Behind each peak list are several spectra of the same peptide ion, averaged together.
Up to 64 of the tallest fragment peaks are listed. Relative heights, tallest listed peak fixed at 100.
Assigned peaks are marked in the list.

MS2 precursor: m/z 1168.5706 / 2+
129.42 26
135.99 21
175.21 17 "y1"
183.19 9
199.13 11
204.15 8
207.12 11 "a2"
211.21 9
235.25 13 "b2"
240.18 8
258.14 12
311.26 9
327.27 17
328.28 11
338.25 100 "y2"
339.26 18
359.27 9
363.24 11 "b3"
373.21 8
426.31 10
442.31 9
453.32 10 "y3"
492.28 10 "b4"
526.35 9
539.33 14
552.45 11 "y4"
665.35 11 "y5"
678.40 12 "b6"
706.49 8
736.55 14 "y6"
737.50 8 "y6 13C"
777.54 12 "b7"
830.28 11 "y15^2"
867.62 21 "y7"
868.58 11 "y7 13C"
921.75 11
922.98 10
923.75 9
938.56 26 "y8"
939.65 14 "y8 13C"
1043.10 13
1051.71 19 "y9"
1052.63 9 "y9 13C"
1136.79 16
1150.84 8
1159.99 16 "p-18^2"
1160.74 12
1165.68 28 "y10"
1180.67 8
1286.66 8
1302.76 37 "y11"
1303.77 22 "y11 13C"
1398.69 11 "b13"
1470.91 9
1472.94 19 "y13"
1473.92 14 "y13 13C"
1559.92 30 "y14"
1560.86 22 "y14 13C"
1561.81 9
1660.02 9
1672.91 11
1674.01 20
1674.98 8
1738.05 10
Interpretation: AYQEADVSGLHNLAMAIVDYR
Estimated confidence: 99%
PTMs: none
Molecular formula: C102H158N28O33S
Calculated monoisotopic mass: 2335.1267 Da
Residues whose order the peaks leave open: A1-Y2, A5-D6, G9-L10

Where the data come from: Material from Zea mays was analysed. Fragmentation type: HCD. MS2 resolution: low (0.5 m/z tolerance).